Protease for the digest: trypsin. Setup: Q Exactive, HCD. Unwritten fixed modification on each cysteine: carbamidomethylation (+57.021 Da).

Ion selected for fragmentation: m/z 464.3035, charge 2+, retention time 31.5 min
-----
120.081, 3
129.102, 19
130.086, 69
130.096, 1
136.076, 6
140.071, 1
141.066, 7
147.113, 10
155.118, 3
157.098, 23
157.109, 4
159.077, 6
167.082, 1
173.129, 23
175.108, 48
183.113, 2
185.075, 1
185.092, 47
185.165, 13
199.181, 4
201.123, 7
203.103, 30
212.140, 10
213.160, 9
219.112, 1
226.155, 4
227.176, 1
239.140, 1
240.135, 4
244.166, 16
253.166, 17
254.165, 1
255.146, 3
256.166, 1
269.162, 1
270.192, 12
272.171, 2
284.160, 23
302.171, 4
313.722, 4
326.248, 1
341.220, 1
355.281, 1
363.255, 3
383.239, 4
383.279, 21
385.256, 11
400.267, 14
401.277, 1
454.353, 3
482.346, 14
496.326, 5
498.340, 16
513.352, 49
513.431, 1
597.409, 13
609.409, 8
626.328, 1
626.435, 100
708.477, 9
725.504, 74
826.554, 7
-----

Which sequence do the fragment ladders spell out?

Neutral precursor mass: 926.592 Da, from m/z 464.3035 at charge 2+.

y series read C-terminus first; origin at water plus a proton (19.018):
y1 147.113: +128.095 = K
y2 244.166: +97.053 = P
y3 400.267: +156.101 = R
y4 513.352: +113.085 = L/I
y5 626.435: +113.083 = L/I
y6 725.504: +99.069 = V
y7 826.554: +101.050 = T
End of the y ladder to MH+: 101.05 = T

b ions in order from the N-terminus, measured from a proton (1.007):
b2 203.103: +202.096 = perhaps A + M, or T + T (order unknown)
b3 302.171: +99.068 = V

So the match is TTVLIRPK, and its mass works out to 926.591 Da. Telling L from I takes more than these masses.

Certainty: 99%
Annotation:
129.102  y1-H2O+
130.086  y1-NH3+
147.113  y1+
173.129  internal-TV-CO
175.108  a2+
183.113  internal-TV-H2O
185.092  b2-H2O+
185.165  internal-VL-CO
199.181  internal-LI-CO
201.123  internal-TV
203.103  b2+
213.160  internal-VL
226.155  y2-H2O+
227.176  internal-LI
244.166  y2+
270.192  internal-IR
284.160  b3-H2O+
302.171  b3+
313.722  y5++
363.255  y6++
383.239  y3-NH3+
383.279  internal-LIR
400.267  y3+
482.346  internal-VLIR
496.326  y4-NH3+
513.352  y4+
609.409  y5-NH3+
626.435  y5+
708.477  y6-NH3+
725.504  y6+
826.554  y7+